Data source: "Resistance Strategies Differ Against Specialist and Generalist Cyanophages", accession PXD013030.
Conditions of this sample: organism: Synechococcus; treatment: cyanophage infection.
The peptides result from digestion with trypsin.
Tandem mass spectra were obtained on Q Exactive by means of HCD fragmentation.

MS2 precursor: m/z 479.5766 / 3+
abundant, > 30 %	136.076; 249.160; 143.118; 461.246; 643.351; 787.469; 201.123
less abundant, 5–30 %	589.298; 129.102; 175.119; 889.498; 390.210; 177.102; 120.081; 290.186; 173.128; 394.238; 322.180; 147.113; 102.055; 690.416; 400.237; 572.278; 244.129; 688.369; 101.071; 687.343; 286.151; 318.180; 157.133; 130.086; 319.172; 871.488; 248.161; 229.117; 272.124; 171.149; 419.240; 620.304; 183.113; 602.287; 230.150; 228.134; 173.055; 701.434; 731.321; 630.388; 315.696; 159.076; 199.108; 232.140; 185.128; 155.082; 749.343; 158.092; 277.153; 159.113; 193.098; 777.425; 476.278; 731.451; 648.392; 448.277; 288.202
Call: (cam)-FLSNTEVQAASGR [0.70]
Ion assignments: 101.071 Q immonium, 102.055 E immonium, 120.081 F immonium, 158.092 y1-NH3, 175.119 y1, 177.102 a1, 232.140 y2, 286.151 y6-H2O++, 290.186 a2, 318.180 b2, 319.172 y3, 390.210 y4, 461.246 y5, 572.278 y6-NH3, 589.298 y6, 602.287 b5-H2O, 620.304 b5, 688.369 y7, 749.343 b6